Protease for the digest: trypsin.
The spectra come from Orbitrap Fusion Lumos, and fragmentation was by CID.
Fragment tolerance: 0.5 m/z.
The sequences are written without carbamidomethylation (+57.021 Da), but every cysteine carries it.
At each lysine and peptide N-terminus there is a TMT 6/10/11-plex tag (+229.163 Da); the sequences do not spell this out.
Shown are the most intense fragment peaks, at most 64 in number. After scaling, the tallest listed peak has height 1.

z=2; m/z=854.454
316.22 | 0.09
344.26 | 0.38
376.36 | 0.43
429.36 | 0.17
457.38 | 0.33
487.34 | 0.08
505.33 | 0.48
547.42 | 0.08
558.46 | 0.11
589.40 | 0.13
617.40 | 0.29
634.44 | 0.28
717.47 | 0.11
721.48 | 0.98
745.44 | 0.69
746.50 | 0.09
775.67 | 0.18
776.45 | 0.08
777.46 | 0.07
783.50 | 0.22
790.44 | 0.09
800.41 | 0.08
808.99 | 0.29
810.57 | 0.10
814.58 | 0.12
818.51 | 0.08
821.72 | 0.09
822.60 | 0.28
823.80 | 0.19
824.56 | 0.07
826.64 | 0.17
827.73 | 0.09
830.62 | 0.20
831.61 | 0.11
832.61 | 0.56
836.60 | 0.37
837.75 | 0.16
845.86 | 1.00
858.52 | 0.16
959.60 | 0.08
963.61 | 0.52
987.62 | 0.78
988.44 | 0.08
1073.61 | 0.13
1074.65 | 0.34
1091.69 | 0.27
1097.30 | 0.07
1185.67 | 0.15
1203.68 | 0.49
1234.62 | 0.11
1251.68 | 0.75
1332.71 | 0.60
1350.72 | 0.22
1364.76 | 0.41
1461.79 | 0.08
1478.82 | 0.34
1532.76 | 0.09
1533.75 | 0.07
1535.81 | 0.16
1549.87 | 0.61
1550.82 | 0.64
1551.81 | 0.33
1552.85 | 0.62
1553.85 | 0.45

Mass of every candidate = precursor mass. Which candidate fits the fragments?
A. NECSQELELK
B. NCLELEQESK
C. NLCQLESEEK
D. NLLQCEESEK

Chosen: C (NLCQLESEEK). Matched fragment ions of the b and y series: 5 for A, 8 for B, 17 for C and 11 for D.

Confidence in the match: very high, 99%
Interpreted peaks: 376.36: y1 +K | 505.33: y2 +E | 634.44: y3 +E | 721.48: y4 +S | 963.61: y6 +LE | 1091.69: y7 +Q | 1251.68: y8 +C | 1364.76: y9 +L | 344.26: b1 +N | 457.38: b2 +L | 617.40: b3 +C | 745.44: b4 +Q | 858.52: b5 +L | 987.62: b6 +E | 1074.65: b7 +S | 1203.68: b8 +E | 1332.71: b9 +E | 487.34: y2-H2O | 1073.61: y7-H2O | 1234.62: y8-NH3 | 1185.67: b8-H2O | 316.22: a1 | 429.36: a2 | 589.40: a3 | 717.47: a4 | 959.60: a6 | 845.86: parent-H2O^2 | 746.50: b4 13C | 988.44: b6 13C